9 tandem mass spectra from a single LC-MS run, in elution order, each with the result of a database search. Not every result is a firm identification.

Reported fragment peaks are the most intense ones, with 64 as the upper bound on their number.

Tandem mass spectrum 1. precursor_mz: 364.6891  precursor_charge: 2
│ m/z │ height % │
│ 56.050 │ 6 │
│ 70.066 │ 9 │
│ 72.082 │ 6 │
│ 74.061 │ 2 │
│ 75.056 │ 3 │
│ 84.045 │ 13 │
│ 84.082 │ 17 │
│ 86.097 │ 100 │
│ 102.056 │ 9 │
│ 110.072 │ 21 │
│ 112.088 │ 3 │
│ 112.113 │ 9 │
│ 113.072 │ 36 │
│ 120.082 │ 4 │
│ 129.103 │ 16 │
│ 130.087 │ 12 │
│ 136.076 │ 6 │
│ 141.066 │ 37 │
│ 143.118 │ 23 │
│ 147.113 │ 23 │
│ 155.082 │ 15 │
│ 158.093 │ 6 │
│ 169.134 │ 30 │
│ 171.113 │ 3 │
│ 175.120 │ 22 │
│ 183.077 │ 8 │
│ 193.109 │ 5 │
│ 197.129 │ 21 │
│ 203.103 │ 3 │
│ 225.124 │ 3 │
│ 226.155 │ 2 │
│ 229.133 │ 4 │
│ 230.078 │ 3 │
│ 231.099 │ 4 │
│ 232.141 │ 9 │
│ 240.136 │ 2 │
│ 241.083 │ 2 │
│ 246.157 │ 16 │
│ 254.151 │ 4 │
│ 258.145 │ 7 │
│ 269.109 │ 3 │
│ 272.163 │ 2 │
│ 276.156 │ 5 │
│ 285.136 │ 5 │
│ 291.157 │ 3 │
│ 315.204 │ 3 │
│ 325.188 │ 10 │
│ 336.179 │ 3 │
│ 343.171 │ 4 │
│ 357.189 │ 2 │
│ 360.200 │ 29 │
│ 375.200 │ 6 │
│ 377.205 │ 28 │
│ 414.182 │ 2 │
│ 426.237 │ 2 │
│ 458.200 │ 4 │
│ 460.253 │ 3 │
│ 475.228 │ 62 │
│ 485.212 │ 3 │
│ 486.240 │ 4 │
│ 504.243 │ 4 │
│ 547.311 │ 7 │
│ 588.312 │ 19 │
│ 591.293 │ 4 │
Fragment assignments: 175.120 [y1] | 246.157 [y2] | 360.200 [y3] | 475.228 [y4] | 588.312 [y5] | 84.045 [b1] | 141.066 [b2] | 254.151 [b3] | 158.093 [y1-NH3] | 229.133 [y2-NH3] | 343.171 [y3-NH3] | 458.200 [y4-NH3] | 56.050 [a1] | 113.072 [a2] | 226.155 [a3] | 143.118 [int. GL-CO] | 171.113 [int. GL] | 230.078 [int. DN] | 86.097 [immonium L/I] | 112.088 [immonium R-NH3]
Putative peptide: (+26.02)-GGLDNAR - 85%

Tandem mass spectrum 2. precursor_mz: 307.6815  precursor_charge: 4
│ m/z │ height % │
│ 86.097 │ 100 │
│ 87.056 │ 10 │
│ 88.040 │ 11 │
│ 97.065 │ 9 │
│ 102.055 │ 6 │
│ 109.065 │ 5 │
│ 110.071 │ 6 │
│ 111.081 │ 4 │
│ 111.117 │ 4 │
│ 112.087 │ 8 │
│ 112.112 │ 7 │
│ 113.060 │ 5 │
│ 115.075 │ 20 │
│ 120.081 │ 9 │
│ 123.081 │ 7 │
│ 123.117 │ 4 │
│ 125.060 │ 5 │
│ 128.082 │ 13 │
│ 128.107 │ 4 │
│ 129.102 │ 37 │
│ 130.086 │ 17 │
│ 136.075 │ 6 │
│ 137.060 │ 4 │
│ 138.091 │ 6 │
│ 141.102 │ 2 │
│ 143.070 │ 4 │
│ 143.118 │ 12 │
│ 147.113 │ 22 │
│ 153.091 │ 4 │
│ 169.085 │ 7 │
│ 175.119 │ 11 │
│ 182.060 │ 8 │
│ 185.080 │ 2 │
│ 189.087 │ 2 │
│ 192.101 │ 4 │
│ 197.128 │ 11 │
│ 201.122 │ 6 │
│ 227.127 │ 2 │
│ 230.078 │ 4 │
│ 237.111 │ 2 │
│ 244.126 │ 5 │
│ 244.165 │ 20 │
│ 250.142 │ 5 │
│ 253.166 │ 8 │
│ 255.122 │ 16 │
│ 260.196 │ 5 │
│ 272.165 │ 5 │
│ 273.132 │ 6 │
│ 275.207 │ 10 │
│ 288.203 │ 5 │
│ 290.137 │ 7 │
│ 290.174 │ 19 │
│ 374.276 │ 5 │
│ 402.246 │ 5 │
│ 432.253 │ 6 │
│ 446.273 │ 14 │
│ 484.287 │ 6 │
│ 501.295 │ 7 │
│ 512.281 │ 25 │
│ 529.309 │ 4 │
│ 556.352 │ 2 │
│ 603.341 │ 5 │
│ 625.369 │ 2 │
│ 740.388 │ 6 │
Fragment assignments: 147.113 [y1] | 275.207 [y2] | 374.276 [y3] | 603.341 [y5] | 512.281 [b4] | 625.369 [b5] | 740.388 [b6] | 129.102 [y1-H2O] | 130.086 [y1-NH3] | 112.112 [a1] | 484.287 [a4] | 86.097 [immonium L/I] | 87.056 [immonium N] | 88.040 [immonium D] | 102.055 [immonium E] | 112.087 [immonium R-NH3]
Putative peptide: (+26.02)-LRSEIDNVKK - 75%

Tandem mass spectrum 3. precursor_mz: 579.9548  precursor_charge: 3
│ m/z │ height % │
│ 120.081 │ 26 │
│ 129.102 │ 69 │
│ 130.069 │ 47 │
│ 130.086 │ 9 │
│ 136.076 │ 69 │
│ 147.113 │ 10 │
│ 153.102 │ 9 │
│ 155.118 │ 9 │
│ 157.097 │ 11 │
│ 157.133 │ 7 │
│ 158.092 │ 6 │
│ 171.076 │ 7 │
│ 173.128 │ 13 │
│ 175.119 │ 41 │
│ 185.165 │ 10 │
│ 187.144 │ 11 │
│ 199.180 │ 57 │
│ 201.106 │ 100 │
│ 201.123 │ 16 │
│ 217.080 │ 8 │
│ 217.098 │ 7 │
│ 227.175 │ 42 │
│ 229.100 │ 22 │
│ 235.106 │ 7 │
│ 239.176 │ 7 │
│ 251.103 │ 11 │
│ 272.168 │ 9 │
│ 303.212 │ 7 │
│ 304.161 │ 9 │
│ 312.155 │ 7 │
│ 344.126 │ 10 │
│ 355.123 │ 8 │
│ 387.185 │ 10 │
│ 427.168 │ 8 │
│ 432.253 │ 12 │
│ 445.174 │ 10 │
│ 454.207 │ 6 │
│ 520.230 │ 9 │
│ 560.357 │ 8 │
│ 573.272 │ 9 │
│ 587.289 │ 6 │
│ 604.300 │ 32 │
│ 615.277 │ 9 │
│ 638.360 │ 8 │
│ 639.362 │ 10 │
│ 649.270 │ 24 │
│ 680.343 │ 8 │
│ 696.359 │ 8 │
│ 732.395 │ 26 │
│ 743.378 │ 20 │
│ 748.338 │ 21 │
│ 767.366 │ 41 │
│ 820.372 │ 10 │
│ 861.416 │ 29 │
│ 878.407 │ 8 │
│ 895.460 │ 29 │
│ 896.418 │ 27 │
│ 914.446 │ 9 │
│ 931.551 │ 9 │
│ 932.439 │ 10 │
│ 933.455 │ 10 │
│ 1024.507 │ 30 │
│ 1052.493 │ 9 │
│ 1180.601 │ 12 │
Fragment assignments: 147.113 [y1] | 303.212 [y2] | 432.253 [y3] | 560.357 [y4] | 732.395 [y6] | 895.460 [y7] | 1024.507 [y8] | 1180.601 [y10] | 229.100 [b2] | 344.126 [b3] | 445.174 [b4] | 615.277 [b6] | 129.102 [y1-H2O] | 130.086 [y1-NH3] | 272.168 [y4-NH3 2+] | 427.168 [b4-H2O] | 201.106 [a2] | 387.185 [int. DTLG] | 136.076 [immonium Y]
Putative peptide: (+26.02)-AMDTLGVEYGDKERK - 85%

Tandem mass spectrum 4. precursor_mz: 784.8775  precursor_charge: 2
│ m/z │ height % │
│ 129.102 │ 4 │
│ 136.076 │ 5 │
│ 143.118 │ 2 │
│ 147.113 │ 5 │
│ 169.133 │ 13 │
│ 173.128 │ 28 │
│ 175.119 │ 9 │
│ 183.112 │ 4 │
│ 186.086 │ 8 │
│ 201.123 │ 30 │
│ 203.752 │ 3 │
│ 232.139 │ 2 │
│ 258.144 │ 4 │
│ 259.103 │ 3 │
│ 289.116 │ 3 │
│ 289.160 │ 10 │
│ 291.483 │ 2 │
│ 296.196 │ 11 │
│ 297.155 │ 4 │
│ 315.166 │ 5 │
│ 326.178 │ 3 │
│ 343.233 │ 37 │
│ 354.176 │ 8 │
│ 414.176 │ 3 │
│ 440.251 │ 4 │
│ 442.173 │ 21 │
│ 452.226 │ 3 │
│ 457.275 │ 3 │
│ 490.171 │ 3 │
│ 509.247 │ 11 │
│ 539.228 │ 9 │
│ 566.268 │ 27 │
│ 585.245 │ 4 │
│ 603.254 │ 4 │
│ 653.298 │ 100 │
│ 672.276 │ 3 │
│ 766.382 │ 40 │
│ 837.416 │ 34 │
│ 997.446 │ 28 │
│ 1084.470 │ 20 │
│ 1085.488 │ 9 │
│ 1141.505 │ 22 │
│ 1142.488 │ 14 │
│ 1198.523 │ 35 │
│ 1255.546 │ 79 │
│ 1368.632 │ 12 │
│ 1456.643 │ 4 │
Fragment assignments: 175.119 [y1] | 653.298 [y7] | 766.382 [y8] | 997.446 [y10] | 1084.470 [y11] | 1141.505 [y12] | 1198.523 [y13] | 1255.546 [y14] | 1368.632 [y15] | 201.123 [b2] | 183.112 [b2-H2O] | 296.196 [b3-H2O] | 173.128 [a2] | 258.144 [int. SIG] | 259.103 [int. GGGS] | 315.166 [int. SIGG] | 136.076 [immonium Y]
Putative peptide: ISIGGGSC(+71.04)GIGGGYGSR - 65%

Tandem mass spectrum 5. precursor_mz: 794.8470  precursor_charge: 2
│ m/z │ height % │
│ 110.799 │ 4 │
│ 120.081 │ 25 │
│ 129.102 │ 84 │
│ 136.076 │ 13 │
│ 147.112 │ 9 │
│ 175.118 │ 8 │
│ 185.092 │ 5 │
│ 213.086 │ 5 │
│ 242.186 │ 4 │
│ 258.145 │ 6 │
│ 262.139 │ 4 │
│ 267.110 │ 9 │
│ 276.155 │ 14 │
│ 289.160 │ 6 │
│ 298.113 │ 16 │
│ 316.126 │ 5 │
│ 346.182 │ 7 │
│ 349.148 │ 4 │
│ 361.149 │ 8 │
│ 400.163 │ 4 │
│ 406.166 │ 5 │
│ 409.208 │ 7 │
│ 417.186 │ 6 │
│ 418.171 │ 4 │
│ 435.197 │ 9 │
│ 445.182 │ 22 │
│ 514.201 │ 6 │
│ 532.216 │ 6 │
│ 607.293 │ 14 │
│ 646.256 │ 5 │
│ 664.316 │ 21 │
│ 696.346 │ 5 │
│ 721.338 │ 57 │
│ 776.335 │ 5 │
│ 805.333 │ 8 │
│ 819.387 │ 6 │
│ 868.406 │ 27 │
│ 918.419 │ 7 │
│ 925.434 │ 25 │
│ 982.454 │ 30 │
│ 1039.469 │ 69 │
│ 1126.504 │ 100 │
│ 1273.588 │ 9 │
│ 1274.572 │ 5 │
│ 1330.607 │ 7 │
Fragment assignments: 175.118 [y1] | 289.160 [y3] | 346.182 [y4] | 607.293 [y7] | 664.316 [y8] | 721.338 [y9] | 868.406 [y10] | 925.434 [y11] | 982.454 [y12] | 1039.469 [y13] | 1126.504 [y14] | 1273.588 [y15] | 1330.607 [y16] | 316.126 [b5] | 298.113 [b5-H2O] | 445.182 [b6-H2O] | 532.216 [b7-H2O] | 646.256 [b9-H2O] | 349.148 [int. GSGF] | 120.081 [immonium F]
Putative peptide: GGGSGFSGGGFGGGGFGGGR - 99%

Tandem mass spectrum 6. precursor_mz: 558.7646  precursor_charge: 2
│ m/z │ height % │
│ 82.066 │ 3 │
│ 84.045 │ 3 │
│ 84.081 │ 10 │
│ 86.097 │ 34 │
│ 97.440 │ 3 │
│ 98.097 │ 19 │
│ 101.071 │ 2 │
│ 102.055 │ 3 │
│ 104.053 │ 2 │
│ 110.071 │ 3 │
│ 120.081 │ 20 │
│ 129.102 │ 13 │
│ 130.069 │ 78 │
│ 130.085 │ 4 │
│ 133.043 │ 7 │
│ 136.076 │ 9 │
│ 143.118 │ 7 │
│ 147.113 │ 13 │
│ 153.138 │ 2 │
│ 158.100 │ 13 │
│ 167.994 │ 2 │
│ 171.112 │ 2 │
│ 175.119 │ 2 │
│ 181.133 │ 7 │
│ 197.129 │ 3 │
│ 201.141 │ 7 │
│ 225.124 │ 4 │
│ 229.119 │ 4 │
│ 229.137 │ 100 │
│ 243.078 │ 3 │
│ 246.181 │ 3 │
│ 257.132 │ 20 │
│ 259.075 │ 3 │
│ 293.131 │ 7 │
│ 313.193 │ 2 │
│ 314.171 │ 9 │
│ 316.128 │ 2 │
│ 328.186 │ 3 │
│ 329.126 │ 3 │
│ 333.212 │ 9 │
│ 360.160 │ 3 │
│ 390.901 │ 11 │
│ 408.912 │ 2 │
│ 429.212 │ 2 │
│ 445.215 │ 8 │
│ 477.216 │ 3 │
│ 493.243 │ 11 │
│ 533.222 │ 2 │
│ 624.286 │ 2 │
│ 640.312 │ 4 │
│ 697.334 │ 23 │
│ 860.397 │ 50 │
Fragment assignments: 147.113 [y1] | 246.181 [y2] | 333.212 [y3] | 493.243 [y4] | 640.312 [y5] | 697.334 [y6] | 860.397 [y7] | 257.132 [b2] | 477.216 [b4] | 624.286 [b5] | 129.102 [y1-H2O] | 130.085 [y1-NH3] | 98.097 [a1] | 229.137 [a2] | 84.081 [immonium K-NH3] | 104.053 [immonium M] | 120.081 [immonium F] | 133.043 [immonium C(cam)] | 136.076 [immonium Y]
Putative peptide: (+26.02)-VMYGFC(+57.02)SVK - 85%

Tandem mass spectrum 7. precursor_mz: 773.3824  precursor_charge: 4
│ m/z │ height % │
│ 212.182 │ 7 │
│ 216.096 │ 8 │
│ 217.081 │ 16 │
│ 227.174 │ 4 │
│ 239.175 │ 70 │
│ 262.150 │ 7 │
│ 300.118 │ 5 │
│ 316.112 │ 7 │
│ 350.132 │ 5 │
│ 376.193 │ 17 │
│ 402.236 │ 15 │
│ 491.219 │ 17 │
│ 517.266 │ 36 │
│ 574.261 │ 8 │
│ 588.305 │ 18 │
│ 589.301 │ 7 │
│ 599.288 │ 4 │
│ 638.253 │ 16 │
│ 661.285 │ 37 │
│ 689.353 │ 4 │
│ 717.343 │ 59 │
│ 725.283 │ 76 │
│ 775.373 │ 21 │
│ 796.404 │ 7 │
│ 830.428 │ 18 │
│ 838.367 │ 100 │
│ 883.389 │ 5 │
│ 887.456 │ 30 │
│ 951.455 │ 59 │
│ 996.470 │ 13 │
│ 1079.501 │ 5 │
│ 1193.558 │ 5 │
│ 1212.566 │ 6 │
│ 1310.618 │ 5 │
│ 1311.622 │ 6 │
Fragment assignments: 262.150 [y2] | 376.193 [y3] | 491.219 [y4] | 638.253 [y5] | 725.283 [y6] | 838.367 [y7] | 951.455 [y8] | 239.175 [b2] | 402.236 [b3] | 517.266 [b4] | 588.305 [b5] | 717.343 [b6] | 830.428 [b7] | 661.285 [y6-CH4SO] | 887.456 [y8-CH4SO] | 796.404 [b14-H2O 2+] | 689.353 [a6] | 216.096 [int. SQ] | 217.081 [int. TD] | 227.174 [int. IL] | 316.112 [int. DAE] | 350.132 [int. YDA]
Putative peptide: (+26.02)-VLYDAEISQIHQSVTDTNVILSM(+15.99)DNSR - 90%

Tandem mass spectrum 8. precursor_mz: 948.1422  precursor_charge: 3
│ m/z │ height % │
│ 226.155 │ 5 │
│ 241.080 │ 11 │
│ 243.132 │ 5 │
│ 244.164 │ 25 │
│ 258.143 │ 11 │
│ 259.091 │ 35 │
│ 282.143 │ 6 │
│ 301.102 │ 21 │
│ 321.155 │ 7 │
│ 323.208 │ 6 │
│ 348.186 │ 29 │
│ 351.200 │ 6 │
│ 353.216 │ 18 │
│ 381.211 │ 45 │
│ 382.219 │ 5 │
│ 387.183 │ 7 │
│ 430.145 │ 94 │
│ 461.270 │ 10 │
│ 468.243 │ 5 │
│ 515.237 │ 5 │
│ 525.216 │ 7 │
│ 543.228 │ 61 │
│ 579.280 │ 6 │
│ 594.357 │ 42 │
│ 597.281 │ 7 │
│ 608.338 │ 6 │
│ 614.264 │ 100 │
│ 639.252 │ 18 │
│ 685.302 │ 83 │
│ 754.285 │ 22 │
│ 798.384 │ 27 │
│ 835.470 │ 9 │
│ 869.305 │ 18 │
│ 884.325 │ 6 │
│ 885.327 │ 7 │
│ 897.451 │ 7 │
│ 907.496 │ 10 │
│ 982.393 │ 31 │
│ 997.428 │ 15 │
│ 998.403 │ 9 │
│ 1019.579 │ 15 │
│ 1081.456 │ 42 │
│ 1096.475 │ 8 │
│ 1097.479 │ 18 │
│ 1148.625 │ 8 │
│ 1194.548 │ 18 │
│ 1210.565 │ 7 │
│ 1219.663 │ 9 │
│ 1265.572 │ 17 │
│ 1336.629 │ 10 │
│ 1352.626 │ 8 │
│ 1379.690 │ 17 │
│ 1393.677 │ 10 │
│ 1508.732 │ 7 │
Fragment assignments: 244.164 [y2] | 594.357 [y6] | 907.496 [y10] | 282.143 [b3] | 381.211 [b4] | 468.243 [b5] | 597.281 [b6] | 226.155 [y2-H2O] | 579.280 [b6-H2O] | 353.216 [a4]
Putative peptide: Q(-17.03)VAVSELLENVGQVNEQDGGAQPGPVPK - 15% / QVAVSELLEN(-17.03)VGQVNEQDGGAQPGPVPK - 10% / QVAVSELLENVGQ(-17.03)VNEQDGGAQPGPVPK - 5%
The site of the modification is ambiguous.

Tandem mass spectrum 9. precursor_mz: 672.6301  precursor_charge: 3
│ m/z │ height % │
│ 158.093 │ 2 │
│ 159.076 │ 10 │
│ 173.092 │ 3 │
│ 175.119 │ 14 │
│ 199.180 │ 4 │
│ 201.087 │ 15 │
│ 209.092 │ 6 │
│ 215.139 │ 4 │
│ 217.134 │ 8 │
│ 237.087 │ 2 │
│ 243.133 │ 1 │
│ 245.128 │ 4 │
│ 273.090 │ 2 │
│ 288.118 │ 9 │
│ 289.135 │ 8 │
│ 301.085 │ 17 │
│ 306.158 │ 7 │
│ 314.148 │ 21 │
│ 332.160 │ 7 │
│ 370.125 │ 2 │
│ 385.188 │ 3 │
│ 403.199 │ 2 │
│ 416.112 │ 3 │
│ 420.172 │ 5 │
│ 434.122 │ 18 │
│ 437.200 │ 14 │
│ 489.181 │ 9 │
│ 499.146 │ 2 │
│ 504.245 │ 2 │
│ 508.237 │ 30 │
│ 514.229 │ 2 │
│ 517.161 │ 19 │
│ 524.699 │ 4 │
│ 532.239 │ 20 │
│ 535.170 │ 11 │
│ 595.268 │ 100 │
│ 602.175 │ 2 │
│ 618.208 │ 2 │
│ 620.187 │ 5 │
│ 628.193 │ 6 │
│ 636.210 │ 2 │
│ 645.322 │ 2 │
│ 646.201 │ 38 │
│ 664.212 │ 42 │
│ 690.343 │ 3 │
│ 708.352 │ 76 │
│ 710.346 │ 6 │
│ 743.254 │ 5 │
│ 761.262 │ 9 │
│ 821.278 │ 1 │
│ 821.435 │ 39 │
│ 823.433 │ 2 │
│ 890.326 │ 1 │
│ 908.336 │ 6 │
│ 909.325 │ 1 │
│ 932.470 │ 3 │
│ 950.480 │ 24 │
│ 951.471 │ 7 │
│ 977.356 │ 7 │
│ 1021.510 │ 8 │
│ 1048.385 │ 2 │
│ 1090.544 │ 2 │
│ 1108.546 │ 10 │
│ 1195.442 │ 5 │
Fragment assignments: 175.119 [y1] | 306.158 [y2] | 437.200 [y3] | 508.237 [y4] | 595.268 [y5] | 708.352 [y6] | 821.435 [y7] | 950.480 [y8] | 1021.510 [y9] | 1108.546 [y10] | 434.122 [b3] | 535.170 [b4] | 664.212 [b5] | 761.262 [b6] | 908.336 [b7] | 1195.442 [b10] | 158.093 [y1-NH3] | 289.135 [y2-NH3] | 420.172 [y3-NH3] | 690.343 [y6-H2O] | 932.470 [y8-H2O] | 1090.544 [y10-H2O] | 301.085 [b2-H2O] | 370.125 [b3-CH4SO] | 416.112 [b3-H2O] | 517.161 [b4-H2O] | 646.201 [b5-H2O] | 743.254 [b6-H2O] | 890.326 [b7-H2O] | 977.356 [b8-H2O] | 1048.385 [b9-H2O] | 159.076 [int. SA] | 173.092 [int. AE-CO] | 201.087 [int. AE] | 215.139 [int. EL-CO] | 217.134 [int. PF-CO] | 243.133 [int. EL] | 245.128 [int. PF] | 288.118 [int. SAE] | 314.148 [int. PFS-H2O] | 332.160 [int. PFS] | 403.199 [int. PFSA] | 532.239 [int. PFSAE] | 645.322 [int. PFSAEL]
Putative peptide: (+42.01)-M(+15.99)EDTEPFSAELLSAMMR - 90%

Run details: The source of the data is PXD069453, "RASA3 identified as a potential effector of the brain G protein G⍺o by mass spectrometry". The biological material was derived from Mus musculus. Recorded for this sample: material: whole brain lysate immunoprecipitate; treatment: anti-Gαo IP, GDP; dose: 100 µM nucleotide; extract: gel plug in-gel tryptic digest. Digest: trypsin. MS/MS acquired on Q Exactive Plus.